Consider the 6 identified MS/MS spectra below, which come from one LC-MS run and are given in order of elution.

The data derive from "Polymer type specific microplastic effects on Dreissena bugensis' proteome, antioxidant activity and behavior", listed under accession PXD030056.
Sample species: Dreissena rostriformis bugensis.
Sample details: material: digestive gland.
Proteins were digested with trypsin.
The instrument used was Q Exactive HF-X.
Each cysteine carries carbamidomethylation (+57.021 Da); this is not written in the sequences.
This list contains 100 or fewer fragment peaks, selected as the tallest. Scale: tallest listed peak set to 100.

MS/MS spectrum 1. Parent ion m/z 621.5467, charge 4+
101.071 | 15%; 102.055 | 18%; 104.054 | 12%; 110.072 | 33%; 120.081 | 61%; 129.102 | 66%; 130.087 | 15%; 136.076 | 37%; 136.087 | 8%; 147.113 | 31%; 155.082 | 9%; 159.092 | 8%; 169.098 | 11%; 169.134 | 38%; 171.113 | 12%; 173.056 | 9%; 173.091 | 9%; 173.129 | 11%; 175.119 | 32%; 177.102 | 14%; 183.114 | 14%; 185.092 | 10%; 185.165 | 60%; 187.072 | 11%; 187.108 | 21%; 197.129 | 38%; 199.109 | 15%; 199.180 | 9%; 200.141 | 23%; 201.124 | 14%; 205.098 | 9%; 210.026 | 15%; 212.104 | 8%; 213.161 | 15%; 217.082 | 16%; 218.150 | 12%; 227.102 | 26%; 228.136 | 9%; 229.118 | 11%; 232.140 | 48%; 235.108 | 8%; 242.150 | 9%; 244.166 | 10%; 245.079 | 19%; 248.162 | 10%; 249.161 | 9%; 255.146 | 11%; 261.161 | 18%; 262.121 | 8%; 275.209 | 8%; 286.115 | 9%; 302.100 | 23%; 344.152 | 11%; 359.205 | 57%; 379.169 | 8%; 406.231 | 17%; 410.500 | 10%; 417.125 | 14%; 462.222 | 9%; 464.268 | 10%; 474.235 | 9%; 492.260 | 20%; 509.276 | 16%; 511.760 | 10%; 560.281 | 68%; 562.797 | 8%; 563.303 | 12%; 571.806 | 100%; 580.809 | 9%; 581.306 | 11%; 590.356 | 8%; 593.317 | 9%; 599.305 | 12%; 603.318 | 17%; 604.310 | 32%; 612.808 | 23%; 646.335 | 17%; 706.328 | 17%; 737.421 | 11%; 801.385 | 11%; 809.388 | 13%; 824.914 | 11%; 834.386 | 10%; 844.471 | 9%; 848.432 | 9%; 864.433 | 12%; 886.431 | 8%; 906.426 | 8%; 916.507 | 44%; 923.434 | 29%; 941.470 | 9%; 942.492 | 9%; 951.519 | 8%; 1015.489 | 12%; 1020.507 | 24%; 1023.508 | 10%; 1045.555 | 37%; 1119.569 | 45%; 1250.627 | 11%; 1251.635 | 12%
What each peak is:
  147.113 y1 +K
  248.162 y2 +T
  509.276 y4 +FN
  646.335 y5 +H
  809.388 y6 +Y
  923.434 y7 +N
  462.222 y7²⁺
  511.760 y8²⁺ +V
  1119.569 y9 +P
  560.281 y9²⁺
  155.082 b2 +GP
  379.169 b4 +SH
  492.260 b5 +I
  848.432 b8 +QLD
  129.102 y1-H2O
  130.087 y1-NH3
  173.091 y3-NH3²⁺
  906.426 y7-NH3
  302.100 internal DGE
  417.125 internal DDGE
  474.235 internal PVNY
  101.071 Imm-Q
  102.055 Imm-E
  110.072 Imm-H
  120.081 Imm-F
  136.076 Imm-Y
Assignment: GPSHIQLDDGEDVPVNYHFNTK with an M+1 precursor
Reliability: very strong, 99%
Other contenders: none in contention
Modified residues: none
Protein match: Uncharacterized protein (DPMN_021205, A0A9D4NLN2)

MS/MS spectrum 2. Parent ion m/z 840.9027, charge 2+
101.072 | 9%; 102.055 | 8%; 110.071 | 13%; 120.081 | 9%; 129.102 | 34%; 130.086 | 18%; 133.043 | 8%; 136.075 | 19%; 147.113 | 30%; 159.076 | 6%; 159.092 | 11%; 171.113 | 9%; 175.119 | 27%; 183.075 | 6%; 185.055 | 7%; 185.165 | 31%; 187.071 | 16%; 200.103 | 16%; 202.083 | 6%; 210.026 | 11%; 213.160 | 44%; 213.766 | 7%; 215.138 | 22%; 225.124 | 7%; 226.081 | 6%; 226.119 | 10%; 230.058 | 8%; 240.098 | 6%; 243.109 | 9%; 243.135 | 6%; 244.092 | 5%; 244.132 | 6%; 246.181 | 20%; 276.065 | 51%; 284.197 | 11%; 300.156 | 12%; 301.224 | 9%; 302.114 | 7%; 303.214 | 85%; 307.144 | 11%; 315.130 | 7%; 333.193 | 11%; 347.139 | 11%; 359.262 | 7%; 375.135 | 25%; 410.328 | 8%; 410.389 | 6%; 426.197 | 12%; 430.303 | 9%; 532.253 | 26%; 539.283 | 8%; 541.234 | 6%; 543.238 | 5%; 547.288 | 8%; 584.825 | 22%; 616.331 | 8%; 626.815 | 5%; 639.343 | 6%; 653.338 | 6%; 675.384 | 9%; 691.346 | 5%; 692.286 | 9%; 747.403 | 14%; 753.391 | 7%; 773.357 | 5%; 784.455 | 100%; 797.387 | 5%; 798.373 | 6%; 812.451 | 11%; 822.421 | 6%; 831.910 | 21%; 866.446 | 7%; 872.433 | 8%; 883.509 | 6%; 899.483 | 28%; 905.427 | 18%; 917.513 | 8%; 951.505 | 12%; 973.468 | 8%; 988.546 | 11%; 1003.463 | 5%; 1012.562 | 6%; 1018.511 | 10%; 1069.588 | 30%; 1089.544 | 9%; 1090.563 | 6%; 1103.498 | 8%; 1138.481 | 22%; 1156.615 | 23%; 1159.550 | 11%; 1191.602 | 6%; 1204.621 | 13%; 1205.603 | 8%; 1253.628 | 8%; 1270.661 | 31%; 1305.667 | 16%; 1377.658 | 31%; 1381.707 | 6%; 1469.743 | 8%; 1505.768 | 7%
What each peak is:
  147.113 y1 +K
  333.193 y2 +W
  547.288 y4 +DV
  675.384 y5 +K
  917.513 y7 +EI
  988.546 y8 +A
  1204.621 y10 +SE
  1305.667 y11 +T
  653.338 y11²⁺
  276.065 b2 +CD
  375.135 b3 +V
  129.102 y1-H2O
  130.086 y1-NH3
  133.043 a1
  347.139 a3
  102.055 Imm-E
  159.092 Imm-W
Assignment: CDVTSEAEIKDVWK with an M+1 precursor
Reliability: very strong, 99%
Other contenders: none in contention
Modified residues: only the fixed ones
Protein match: 15-hydroxyprostaglandin dehydrogenase [NAD(+)] (DPMN_112901, A0A9D4KH61)

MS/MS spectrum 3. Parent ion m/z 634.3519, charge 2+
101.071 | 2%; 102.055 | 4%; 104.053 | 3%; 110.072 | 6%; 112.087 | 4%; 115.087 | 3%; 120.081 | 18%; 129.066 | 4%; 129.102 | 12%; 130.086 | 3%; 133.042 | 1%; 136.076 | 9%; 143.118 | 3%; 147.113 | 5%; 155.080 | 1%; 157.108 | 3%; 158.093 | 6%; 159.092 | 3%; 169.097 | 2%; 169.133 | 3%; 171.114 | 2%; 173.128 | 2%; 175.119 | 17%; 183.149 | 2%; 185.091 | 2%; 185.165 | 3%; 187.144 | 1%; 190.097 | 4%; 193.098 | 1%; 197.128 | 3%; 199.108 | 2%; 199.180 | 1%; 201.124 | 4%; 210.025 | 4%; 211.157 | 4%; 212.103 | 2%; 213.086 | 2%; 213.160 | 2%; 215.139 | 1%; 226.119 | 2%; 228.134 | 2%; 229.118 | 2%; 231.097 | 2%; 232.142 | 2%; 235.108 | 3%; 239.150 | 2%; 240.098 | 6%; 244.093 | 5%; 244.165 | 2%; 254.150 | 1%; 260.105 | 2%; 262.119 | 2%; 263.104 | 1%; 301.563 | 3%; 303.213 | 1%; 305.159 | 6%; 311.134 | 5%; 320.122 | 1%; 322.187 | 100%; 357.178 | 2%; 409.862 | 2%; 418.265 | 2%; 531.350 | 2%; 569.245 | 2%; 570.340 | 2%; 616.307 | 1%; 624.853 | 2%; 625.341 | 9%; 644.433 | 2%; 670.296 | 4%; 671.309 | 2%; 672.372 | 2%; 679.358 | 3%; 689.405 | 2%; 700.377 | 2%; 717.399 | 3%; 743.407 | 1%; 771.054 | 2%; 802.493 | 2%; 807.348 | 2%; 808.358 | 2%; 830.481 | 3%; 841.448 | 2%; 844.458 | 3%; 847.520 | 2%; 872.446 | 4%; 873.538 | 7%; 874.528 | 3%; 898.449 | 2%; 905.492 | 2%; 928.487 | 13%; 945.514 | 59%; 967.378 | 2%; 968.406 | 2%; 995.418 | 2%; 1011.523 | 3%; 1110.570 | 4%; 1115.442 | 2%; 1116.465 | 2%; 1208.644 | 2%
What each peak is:
  175.119 y1 +R
  322.187 y2 +F
  898.449 y7
  1011.523 y8 +I
  570.340 b5
  717.399 b6 +F
  830.481 b7 +L
  945.514 b8 +D
  157.108 y1-H2O
  158.093 y1-NH3
  305.159 y2-NH3
  679.358 y5-H2O
  239.150 b2-NH3
  700.377 b6-NH3
  928.487 b8-NH3
  689.405 a6
  802.493 a7
  624.853 precursor-H2O²⁺
  625.341 precursor-NH3²⁺
  185.165 internal VI-CO
  201.124 internal LD-CO
  213.160 internal VI
  228.134 internal IN
  229.118 internal LD
  235.108 internal SF
  263.104 internal DF
  112.087 Imm-R-NH3
  120.081 Imm-F
Assignment: RVINSFLDFR with an M+1 precursor
Reliability: very strong, 99%
Other contenders: none in contention
Modified residues: none

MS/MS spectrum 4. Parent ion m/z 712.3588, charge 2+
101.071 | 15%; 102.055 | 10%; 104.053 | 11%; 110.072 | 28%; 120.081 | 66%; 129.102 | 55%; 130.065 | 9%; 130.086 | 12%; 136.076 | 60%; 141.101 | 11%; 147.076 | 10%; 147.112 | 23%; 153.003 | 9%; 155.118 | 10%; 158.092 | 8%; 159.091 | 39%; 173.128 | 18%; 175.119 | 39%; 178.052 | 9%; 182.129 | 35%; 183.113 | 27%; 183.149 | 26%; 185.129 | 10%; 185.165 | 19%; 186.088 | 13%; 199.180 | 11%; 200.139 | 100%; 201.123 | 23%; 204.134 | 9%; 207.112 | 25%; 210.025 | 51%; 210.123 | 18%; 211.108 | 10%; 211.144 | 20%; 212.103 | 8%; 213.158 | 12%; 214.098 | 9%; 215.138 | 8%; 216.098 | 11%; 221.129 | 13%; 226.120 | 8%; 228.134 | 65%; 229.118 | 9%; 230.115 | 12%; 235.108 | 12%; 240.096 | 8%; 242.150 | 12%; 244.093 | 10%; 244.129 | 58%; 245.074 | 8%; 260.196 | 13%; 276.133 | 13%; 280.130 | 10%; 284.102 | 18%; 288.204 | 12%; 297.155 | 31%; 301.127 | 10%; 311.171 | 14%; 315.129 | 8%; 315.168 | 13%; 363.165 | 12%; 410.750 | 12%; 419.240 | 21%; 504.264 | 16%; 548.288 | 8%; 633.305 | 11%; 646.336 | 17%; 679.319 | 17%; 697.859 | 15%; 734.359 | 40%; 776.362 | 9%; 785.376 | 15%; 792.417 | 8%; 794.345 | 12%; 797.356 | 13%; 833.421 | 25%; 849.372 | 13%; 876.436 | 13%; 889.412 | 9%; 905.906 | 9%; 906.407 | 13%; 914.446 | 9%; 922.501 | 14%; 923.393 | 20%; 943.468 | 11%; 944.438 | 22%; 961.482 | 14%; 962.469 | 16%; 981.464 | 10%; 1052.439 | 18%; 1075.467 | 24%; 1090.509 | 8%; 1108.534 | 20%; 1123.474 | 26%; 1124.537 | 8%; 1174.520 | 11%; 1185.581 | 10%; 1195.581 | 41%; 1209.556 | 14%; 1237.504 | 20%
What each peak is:
  147.112 y1 +K
  260.196 y2 +L
  504.264 y4 +DE
  633.305 y5 +E
  734.359 y6 +T
  833.421 y7 +V
  961.482 y8 +Q
  1195.581 y10 +SF
  228.134 b2 +NL
  315.168 b3 +S
  129.102 y1-H2O
  130.086 y1-NH3
  943.468 y8-H2O
  210.123 b2-H2O
  211.108 b2-NH3
  297.155 b3-H2O
  200.139 a2
  363.165 internal SFQ
  101.071 Imm-Q
  102.055 Imm-E
  120.081 Imm-F
Assignment: NLSFQVTEDELK with an M+1 precursor
Reliability: very strong, 99%
Other contenders: none in contention
Modified residues: none

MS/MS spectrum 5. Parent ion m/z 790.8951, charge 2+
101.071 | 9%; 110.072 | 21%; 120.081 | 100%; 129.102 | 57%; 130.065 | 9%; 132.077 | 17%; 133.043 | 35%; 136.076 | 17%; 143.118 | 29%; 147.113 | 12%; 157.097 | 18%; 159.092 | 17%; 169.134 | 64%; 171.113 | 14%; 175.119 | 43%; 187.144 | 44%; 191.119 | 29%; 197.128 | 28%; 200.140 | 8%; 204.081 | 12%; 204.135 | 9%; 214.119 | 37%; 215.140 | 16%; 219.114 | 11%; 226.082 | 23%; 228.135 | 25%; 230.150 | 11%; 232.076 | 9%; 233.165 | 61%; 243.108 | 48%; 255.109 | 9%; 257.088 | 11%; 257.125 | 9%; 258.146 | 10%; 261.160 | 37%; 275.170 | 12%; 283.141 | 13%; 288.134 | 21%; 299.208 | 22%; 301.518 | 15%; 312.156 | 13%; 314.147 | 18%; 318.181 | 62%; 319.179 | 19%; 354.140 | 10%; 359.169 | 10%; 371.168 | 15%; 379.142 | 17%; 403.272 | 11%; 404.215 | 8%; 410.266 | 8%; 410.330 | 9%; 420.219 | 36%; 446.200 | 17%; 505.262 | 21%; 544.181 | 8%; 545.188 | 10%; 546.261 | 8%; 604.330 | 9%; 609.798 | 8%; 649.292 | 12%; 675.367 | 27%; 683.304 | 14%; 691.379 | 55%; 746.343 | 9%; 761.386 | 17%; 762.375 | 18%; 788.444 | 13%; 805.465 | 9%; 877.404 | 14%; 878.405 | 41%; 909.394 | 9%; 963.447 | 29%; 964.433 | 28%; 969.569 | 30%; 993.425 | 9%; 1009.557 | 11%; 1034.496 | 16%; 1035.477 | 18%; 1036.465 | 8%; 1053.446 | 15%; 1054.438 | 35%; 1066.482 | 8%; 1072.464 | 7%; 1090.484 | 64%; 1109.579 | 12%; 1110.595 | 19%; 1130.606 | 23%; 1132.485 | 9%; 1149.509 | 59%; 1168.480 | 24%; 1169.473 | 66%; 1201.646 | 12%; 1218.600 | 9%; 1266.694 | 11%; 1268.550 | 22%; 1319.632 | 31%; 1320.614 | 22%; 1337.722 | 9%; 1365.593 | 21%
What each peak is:
  147.113 y1 +K
  204.135 y2 +G
  275.170 y3 +A
  404.215 y4 +E
  505.262 y5 +T
  604.330 y6 +V
  675.367 y7 +A
  788.444 y8 +I
  1130.606 y12
  1201.646 y13 +A
  219.114 b2 +AF
  379.142 b3 +C
  129.102 y1-H2O
  258.146 y3-NH3
  191.119 a2
  120.081 Imm-F
  133.043 Imm-C(cam)
Assignment: AFCAGGDIIAVTEAGK with an M+1 precursor
Reliability: strong, 90%
Other contenders: none in contention
Modified residues: only the fixed ones
Protein match: 3-hydroxyisobutyryl-CoA hydrolase, mitochondrial (DPMN_075014, A0A9D3YKW2)

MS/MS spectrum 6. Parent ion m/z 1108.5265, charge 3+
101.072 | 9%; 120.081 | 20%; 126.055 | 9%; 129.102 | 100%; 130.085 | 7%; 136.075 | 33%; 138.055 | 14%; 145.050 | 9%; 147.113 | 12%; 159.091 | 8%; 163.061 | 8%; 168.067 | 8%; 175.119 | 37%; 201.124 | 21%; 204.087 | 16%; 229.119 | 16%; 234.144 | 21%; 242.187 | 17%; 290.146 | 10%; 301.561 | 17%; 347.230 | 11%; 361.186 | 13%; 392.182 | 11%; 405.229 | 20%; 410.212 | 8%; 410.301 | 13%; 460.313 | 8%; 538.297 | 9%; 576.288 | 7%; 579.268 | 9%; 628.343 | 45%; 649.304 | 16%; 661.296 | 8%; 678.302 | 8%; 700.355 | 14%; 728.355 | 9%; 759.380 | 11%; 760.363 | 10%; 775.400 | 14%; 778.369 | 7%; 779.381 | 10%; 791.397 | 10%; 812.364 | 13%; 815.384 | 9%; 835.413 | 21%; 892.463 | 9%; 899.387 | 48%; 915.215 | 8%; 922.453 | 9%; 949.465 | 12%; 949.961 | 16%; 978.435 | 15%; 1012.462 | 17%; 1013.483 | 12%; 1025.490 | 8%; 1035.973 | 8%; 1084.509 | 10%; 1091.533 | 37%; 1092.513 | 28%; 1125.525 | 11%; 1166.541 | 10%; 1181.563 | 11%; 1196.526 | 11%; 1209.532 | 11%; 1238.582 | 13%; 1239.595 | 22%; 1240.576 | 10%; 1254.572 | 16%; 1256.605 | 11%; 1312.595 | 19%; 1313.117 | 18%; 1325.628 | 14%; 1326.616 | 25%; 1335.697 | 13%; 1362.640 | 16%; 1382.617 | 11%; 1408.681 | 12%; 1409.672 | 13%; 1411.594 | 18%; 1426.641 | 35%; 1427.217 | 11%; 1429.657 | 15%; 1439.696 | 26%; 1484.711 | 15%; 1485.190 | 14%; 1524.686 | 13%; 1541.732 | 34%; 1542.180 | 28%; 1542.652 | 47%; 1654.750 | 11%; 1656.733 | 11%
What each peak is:
  175.119 y1 +R
  405.229 y3 +MV
  649.304 y5 +ED
  812.364 y6 +Y
  899.387 y7 +S
  1012.462 y8 +I
  1254.572 y10 +NQ
  1426.641 y12 +GD
  1654.750 y14 +IN(deam)
  1312.595 y22²⁺
  242.187 b2 +LK
  700.355 b6
  815.384 b7 +D
  835.413 b14²⁺
  949.465 b16²⁺ +IN(deam)
  1092.513 b19²⁺ +GDN
  1256.605 b22²⁺ +QIS
  1125.525 y19-NH3²⁺
  1181.563 y20-H2O²⁺
  101.072 Imm-Q
  136.075 Imm-Y
  949.961 b16²⁺+i
Assignment: LKDDEVDELLREVDIN(deam)GDNQISYEDMVR
Reliability: strong, 85%
Other contenders: something unlisted, very weak, 15%
Modified residues: deamidation on N16
Protein match: EF-hand domain-containing protein (DPMN_095713, A0A9D4L7Y8)